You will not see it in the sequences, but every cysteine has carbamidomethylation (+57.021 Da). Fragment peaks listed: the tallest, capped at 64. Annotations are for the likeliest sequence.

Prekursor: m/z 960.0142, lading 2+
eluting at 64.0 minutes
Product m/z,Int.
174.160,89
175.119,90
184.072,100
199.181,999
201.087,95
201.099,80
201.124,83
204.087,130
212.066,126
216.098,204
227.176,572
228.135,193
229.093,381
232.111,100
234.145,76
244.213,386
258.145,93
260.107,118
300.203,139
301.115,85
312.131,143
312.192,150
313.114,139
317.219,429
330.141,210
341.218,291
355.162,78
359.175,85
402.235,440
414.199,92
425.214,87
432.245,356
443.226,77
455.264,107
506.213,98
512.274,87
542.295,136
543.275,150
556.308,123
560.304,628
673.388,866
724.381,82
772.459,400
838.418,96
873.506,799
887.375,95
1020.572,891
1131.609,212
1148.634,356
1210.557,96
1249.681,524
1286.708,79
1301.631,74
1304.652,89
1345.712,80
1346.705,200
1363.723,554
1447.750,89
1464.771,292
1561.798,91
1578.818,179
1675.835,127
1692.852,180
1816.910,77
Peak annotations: [(317.219, "y3"), (432.245, "y4"), (560.304, "y5"), (673.388, "y6"), (772.459, "y7"), (873.506, "y8"), (1020.572, "y9"), (1148.634, "y10"), (1249.681, "y11"), (1363.723, "y12"), (1464.771, "y13"), (1578.818, "y14"), (1692.852, "y15"), (227.176, "b2"), (341.218, "b3"), (455.264, "b4"), (556.308, "b5"), (542.295, "y5-H2O"), (543.275, "y5-NH3"), (1131.609, "y10-NH3"), (1345.712, "y12-H2O"), (1346.705, "y12-NH3"), (1447.750, "y13-NH3"), (724.381, "y13-NH3²⁺"), (1561.798, "y14-NH3"), (1675.835, "y15-NH3"), (838.418, "y15-NH3²⁺"), (199.181, "a2"), (201.099, "int. NN-CO"), (201.124, "int. TV"), (216.098, "int. NT"), (228.135, "int. IN"), (229.093, "int. NN"), (301.115, "int. QDG"), (312.131, "int. NNT-H2O"), (330.141, "int. NNT"), (414.199, "int. IQDG"), (443.226, "int. INNT")]
Best candidate: IINNTNTQFTVIQDGIK
Confidence: confident, 99%
Chemical formula: C84H139N23O28
Theoretical neutral mass: 1918.0160 Da
Precursor mass error: -1.1 ppm
Share of listed intensity explained: 78%
Backbone bonds with an ion: 13 of 16
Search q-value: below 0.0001
Protein match: Chorein, putative (EHI_067970, C4LTZ3)
Location: 2484-2500
Taxon: Entamoeba histolytica
Precursor neutral mass: 1918.014 Da
Residues the ladder does not order: G15-K17

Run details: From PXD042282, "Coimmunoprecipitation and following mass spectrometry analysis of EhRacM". The sample was sourced from Entamoeba histolytica HM-1:IMSS. Digestion was done with trypsin. Tandem mass spectra were obtained on Orbitrap Fusion Lumos.